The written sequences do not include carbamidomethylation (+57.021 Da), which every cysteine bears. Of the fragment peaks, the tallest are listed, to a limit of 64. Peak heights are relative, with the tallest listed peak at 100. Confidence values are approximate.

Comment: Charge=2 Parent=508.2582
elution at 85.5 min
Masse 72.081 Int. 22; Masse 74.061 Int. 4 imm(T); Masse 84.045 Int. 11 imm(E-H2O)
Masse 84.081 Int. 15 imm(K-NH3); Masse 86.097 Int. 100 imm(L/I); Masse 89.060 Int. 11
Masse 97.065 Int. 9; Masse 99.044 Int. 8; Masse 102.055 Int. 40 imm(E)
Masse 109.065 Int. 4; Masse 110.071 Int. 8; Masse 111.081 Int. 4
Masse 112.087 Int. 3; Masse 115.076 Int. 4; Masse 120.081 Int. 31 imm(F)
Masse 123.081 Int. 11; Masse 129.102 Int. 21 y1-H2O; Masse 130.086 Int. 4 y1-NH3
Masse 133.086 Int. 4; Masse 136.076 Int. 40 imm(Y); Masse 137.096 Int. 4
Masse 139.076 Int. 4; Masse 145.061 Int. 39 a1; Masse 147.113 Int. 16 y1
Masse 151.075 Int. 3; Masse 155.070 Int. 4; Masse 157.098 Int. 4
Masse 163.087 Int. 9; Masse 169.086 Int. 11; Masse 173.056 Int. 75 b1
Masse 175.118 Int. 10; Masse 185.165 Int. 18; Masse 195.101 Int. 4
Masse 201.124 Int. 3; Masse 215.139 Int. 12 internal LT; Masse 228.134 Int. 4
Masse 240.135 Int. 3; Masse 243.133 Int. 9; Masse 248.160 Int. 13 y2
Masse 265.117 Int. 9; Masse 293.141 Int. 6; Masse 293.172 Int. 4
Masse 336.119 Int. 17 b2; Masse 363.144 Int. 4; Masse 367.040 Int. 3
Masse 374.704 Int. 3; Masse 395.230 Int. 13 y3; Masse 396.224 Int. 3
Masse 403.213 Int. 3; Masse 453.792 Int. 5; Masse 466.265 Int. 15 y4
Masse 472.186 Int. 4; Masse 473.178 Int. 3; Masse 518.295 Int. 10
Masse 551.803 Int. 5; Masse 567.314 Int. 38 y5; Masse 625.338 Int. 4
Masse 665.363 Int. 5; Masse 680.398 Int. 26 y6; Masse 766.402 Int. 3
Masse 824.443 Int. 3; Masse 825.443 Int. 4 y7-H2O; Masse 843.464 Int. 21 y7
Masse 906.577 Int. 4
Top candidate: (carb)-EYLTAFTK (confidence 99%)
Theoretical neutral mass: 1014.5022 Da; Backbone bonds with an ion: 7 of 7; Precursor neutral mass: 1014.502 Da

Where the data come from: organism=Homo sapiens. Experimental condition: strain: U2OS; treatment: untreated; time: 0 h; extract: His10-SUMO-2 conjugate purification (denaturing). Enzyme used for proteolysis: trypsin. Ion dissociation was performed by HCD.